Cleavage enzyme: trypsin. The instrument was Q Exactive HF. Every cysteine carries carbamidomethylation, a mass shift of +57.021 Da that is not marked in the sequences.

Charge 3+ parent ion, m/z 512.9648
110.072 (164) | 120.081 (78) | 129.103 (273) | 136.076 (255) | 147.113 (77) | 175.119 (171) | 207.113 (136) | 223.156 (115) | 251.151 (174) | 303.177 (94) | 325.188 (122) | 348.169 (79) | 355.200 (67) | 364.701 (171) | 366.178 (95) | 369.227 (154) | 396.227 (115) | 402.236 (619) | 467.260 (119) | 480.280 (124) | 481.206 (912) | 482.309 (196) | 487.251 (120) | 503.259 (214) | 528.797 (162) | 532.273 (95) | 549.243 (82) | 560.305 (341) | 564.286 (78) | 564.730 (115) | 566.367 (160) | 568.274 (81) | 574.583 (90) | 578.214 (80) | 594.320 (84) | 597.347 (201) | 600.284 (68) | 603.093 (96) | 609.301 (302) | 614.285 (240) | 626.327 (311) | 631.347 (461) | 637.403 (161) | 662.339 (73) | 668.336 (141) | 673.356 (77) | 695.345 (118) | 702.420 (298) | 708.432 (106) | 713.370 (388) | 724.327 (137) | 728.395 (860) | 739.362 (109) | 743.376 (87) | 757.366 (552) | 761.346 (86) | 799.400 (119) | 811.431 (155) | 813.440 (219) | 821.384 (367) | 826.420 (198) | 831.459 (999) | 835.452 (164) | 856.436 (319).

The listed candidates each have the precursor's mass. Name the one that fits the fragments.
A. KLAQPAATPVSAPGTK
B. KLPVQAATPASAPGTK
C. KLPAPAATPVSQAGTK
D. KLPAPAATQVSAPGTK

Best fit: B

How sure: 99%
Assigned peaks: y8 728.395 | y4 402.236 | y7 631.347 | y6 560.305 | y1-H2O 129.103 | y8²⁺ 364.701 | b6 637.403 | b5 566.367 | y9-H2O 811.431 | int. PVQ 325.188 | int. PVQAA 467.260 | int. PVQA 396.227 | y1 147.113